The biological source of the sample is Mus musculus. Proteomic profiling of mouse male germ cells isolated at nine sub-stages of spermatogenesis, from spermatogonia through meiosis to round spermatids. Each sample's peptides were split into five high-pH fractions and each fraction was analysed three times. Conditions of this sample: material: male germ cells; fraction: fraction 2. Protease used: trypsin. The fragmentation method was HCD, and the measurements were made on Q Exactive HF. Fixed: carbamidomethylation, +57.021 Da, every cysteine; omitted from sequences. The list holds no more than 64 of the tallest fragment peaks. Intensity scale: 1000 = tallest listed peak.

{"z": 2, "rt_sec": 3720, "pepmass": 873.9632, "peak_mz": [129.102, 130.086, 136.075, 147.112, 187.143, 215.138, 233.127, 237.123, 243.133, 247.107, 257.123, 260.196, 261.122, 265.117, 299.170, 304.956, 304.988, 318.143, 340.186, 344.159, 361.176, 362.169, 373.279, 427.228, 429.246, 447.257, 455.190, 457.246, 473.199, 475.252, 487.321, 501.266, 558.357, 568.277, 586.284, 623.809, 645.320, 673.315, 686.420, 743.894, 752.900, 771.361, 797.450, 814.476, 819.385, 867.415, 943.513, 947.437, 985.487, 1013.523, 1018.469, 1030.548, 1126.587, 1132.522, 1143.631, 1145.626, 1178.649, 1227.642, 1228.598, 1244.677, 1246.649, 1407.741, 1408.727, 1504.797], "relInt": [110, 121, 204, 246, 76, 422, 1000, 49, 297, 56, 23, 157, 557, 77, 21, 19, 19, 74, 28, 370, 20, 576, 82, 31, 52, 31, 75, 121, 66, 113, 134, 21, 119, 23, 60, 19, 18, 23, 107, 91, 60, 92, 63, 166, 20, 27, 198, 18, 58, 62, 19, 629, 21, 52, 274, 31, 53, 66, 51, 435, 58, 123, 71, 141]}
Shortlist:
  LEPYTLSEQQANLIK - 0.99
Mods: none; Molecular formula: C78H127N19O26; Theoretical neutral mass: 1745.9200 Da; Explained intensity: 86%; Backbone bonds with an ion: 13 of 14; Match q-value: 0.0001; Protein match: E3 ubiquitin-protein ligase UHRF1 (Uhrf1, Q8VDF2); Observed mass: 1745.912 Da; Order not fixed by the main ion series: L1-E2
Fragment assignments: 129.102 is y1-H2O, 130.086 is y1-NH3, 136.075 is immonium Y, 147.112 is y1, 215.138 is a2, 233.127 is int. PY-CO, 237.123 is int. YT-CO, 243.133 is b2, 247.107 is int. YT-H2O, 257.123 is int. QQ, 260.196 is y2, 261.122 is int. PY, 265.117 is int. YT, 299.170 is int. ANL, 340.186 is b3, 344.159 is int. PYT-H2O, 362.169 is int. PYT, 373.279 is y3, 427.228 is int. QANL, 473.199 is int. SEQQ, 475.252 is int. PYTL, 487.321 is y4, 558.357 is y5, 586.284 is b5-H2O, 686.420 is y6, 743.894 is y13-H2O^2, 752.900 is y13^2, 797.450 is y7-NH3, 814.476 is y7, 943.513 is y8, 1013.523 is y9-NH3, 1030.548 is y9, 1143.631 is y10, 1227.642 is y11-NH3, 1244.677 is y11, 1407.741 is y12, 1504.797 is y13